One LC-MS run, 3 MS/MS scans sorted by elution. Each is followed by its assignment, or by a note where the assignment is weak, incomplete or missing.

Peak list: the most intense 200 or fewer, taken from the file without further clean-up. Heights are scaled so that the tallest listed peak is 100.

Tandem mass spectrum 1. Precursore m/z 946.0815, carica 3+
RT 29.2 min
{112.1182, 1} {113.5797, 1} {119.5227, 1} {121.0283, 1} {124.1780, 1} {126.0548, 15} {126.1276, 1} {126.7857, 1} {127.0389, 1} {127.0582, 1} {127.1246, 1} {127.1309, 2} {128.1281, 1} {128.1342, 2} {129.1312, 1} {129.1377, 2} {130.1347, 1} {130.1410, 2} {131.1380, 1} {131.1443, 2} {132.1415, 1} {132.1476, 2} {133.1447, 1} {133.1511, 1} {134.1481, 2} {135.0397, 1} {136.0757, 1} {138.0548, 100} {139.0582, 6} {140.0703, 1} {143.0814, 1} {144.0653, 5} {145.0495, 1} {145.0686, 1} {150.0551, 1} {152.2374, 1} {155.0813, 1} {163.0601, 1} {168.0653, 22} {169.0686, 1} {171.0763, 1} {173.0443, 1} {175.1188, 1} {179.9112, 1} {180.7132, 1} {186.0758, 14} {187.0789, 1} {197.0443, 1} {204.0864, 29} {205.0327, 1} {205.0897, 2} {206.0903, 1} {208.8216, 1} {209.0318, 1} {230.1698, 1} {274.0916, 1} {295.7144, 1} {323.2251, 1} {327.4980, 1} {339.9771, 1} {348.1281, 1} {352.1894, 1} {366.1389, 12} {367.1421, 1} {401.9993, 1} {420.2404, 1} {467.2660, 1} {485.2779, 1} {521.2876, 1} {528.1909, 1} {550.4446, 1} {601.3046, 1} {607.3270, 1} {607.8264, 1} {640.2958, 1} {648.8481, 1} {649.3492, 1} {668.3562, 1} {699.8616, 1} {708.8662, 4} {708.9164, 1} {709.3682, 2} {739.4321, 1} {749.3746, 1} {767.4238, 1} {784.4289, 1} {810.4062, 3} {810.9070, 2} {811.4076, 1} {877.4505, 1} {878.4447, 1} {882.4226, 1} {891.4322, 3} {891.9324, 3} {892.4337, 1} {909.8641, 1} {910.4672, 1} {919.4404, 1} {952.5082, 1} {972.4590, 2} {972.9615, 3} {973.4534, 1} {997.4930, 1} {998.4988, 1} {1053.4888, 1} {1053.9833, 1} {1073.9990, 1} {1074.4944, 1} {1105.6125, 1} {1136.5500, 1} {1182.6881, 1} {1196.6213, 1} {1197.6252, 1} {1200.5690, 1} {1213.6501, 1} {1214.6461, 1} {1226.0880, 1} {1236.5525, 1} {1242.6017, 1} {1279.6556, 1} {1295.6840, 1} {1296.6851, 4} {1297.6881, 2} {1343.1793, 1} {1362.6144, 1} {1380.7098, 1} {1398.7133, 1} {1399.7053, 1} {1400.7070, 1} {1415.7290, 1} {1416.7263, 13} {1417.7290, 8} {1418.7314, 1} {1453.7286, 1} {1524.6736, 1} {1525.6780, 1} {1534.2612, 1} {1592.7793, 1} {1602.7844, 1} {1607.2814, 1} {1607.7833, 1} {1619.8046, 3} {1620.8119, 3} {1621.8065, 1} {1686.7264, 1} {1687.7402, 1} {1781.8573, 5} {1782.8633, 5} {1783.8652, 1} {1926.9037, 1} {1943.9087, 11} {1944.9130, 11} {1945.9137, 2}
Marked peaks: no assignments
Proposed sequence: not identified

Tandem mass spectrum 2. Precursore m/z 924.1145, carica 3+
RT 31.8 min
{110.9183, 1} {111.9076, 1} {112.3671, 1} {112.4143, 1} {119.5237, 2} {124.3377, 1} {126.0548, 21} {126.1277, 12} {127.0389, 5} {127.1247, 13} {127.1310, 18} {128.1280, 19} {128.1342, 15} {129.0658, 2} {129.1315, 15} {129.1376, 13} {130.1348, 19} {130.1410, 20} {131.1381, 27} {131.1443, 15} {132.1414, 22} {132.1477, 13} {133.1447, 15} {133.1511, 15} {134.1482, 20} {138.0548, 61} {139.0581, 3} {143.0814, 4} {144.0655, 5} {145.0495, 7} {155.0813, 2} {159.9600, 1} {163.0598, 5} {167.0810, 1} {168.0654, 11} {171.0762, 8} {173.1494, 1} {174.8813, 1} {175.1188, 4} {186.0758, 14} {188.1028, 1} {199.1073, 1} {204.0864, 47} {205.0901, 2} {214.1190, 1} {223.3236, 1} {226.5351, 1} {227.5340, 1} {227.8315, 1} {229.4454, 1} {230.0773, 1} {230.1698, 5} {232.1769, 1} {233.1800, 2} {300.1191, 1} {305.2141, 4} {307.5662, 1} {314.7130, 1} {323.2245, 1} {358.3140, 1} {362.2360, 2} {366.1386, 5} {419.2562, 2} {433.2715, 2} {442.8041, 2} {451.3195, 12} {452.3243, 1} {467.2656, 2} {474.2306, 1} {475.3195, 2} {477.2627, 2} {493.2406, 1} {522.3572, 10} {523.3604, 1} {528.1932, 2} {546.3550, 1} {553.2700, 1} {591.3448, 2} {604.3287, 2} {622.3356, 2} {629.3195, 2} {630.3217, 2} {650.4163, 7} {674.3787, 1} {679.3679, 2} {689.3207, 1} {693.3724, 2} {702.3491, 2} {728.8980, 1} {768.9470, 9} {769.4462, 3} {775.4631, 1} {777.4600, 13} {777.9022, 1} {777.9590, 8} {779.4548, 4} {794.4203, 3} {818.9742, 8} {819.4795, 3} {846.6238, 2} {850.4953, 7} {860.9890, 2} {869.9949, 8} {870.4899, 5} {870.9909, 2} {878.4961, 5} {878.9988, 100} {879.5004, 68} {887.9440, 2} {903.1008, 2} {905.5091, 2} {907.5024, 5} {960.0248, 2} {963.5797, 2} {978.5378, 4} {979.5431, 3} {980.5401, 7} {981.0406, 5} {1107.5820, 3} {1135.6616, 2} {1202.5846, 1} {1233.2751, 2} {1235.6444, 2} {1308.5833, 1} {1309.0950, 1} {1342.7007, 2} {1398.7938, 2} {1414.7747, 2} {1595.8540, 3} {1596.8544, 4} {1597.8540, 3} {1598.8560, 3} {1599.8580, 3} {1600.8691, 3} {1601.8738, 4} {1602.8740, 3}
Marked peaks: y1 = 451.3195 | y2 = 522.3572 | y3 = 650.4163 | y4 = 779.4548 | y5 = 850.4953 | y6 = 963.5797 | y8 = 1135.6616 | b1 = 419.2562 | b3 = 591.3448 | b5 = 775.4631 | HexNAc fragment oxonium = 138.0548 | HexNAc fragment oxonium = 144.0655 | HexNAc-2H2O oxonium = 168.0654 | HexNAc-H2O oxonium = 186.0758 | HexNAc oxonium = 204.0864 | HexHexNAc oxonium = 366.1386 | Hex2HexNAc oxonium = 528.1932 | Y0++ = 777.4600 | Y1++ = 878.9988 | Y2++ = 980.5401 | intact tag = 305.2141 | tag reporter = 126.1277 | tag reporter = 127.1247 | tag reporter = 127.1310 | tag reporter = 128.1280 | tag reporter = 128.1342 | tag reporter = 129.1315 | tag reporter = 129.1376 | tag reporter = 130.1348 | tag reporter = 130.1410 | tag reporter = 131.1381 | tag reporter = 131.1443 | tag reporter = 132.1414 | tag reporter = 132.1477 | tag reporter = 133.1447 | tag reporter = 133.1511 | tag reporter = 134.1482 | HexNAc fragment oxonium 13C = 139.0581 | HexNAc oxonium 13C = 205.0901 | y1 13C = 452.3243 | y2 13C = 523.3604 | Y0++ 13C = 777.9590 | Y1++ 13C = 879.5004 | Y2++ 13C = 981.0406
Proposed sequence: [+304.2071]-N[+1216.4229]ATLAEQAK[+304.2071]
Posterior probability: 0.90
Species: Homo sapiens
Order taken from the database: A2-T3

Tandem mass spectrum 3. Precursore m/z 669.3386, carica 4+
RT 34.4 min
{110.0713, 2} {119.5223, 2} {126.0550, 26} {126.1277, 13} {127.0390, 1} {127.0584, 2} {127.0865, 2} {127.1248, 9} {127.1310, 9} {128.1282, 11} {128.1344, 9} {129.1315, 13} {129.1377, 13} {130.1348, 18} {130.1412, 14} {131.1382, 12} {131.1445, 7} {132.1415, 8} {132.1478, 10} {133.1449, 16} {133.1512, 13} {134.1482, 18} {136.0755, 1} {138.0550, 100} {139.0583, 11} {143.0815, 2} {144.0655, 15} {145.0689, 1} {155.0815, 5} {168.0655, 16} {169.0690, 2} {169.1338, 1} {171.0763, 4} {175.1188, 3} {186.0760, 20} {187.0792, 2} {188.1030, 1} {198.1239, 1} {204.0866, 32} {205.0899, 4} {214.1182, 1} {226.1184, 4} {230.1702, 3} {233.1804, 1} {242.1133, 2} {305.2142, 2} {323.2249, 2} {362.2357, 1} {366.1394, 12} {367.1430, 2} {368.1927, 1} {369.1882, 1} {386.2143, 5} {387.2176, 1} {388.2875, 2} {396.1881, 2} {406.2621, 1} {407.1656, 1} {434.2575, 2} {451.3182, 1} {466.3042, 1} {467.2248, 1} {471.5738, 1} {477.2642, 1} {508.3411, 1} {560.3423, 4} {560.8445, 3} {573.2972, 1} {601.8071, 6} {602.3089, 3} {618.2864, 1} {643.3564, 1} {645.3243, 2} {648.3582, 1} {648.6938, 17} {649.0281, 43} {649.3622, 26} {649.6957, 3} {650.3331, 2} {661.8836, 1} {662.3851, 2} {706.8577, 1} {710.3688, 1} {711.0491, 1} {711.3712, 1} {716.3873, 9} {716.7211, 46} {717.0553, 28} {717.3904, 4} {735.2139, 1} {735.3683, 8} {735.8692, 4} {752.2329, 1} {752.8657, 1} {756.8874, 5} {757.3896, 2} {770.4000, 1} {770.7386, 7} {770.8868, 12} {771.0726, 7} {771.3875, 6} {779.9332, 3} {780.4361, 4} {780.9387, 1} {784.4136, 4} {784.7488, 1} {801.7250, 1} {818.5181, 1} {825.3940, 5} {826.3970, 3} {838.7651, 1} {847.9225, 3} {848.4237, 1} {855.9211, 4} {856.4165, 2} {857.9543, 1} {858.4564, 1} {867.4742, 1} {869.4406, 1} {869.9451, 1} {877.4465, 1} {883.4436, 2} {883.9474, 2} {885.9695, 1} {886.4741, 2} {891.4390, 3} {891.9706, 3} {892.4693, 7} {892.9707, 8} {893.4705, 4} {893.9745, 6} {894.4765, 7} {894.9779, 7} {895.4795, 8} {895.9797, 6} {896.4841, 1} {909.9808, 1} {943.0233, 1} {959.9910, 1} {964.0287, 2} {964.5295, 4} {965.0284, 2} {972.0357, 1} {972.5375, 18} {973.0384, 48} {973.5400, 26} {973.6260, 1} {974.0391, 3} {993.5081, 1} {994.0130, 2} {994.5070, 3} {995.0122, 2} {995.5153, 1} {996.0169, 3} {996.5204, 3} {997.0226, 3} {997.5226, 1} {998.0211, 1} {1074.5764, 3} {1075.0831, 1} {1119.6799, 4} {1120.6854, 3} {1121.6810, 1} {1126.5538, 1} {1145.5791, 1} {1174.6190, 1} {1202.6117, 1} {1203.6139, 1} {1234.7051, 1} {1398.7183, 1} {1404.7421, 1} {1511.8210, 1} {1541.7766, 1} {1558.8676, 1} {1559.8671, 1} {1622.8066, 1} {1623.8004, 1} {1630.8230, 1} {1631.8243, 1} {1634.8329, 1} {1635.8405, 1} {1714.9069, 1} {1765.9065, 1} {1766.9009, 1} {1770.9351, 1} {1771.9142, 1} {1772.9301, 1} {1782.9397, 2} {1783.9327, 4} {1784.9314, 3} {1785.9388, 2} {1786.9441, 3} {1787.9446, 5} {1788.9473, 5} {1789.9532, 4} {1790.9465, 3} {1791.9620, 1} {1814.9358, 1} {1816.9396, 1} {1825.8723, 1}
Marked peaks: y1 = 175.1188 | y3 = 386.2143 | y7 = 1119.6799 | y7++ = 560.3423 | b1 = 434.2575 | b3 = 710.3688 | b4 = 825.3940 | b8++ = 779.9332 | y3-NH3 = 369.1882 | HexNAc fragment oxonium = 138.0550 | HexNAc fragment oxonium = 144.0655 | HexNAc-2H2O oxonium = 168.0655 | HexNAc-H2O oxonium = 186.0760 | HexNAc oxonium = 204.0866 | HexHexNAc oxonium = 366.1394 | Y0+++ = 648.6938 | Y1+++ = 716.3873 | Y0++ = 972.5375 | intact tag = 305.2142 | tag reporter = 126.1277 | tag reporter = 127.1248 | tag reporter = 127.1310 | tag reporter = 128.1282 | tag reporter = 128.1344 | tag reporter = 129.1315 | tag reporter = 129.1377 | tag reporter = 130.1348 | tag reporter = 130.1412 | tag reporter = 131.1382 | tag reporter = 131.1445 | tag reporter = 132.1415 | tag reporter = 132.1478 | tag reporter = 133.1449 | tag reporter = 133.1512 | tag reporter = 134.1482 | HexNAc fragment oxonium 13C = 139.0583 | HexNAc fragment oxonium 13C = 145.0689 | HexNAc-2H2O oxonium 13C = 169.0690 | HexNAc-H2O oxonium 13C = 187.0792 | HexNAc oxonium 13C = 205.0899 | HexHexNAc oxonium 13C = 367.1430 | y3 13C = 387.2176 | y7++ 13C = 560.8445 | b3 13C = 711.3712 | b8++ 13C = 780.4361 | b8++ 13C2 = 780.9387 | b4 13C = 826.3970 | y7 13C = 1120.6854 | y7 13C2 = 1121.6810
Proposed sequence: [+304.2071]-EFEDSTLK[+304.2071]PNR + O-linked sugar of composition HexNAc2Hex2 (+730.264 Da) (site open)
Posterior probability: 0.90

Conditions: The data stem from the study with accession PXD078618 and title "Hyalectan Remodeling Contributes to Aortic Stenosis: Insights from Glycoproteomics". The sample under study is from Homo sapiens. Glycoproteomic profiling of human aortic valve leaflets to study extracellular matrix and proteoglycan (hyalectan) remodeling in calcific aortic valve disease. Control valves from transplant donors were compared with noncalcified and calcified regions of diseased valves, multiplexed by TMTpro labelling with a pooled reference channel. Experimental condition: material: aortic valve leaflet; extract: guanidine HCl extract, glycopeptide enriched (HILIC-Z); multiplexed groups: control valve, noncalcified and calcified regions of diseased valve, pooled reference. Enzyme: trypsin. MS instrument: Orbitrap Ascend | fragmentation: HCD.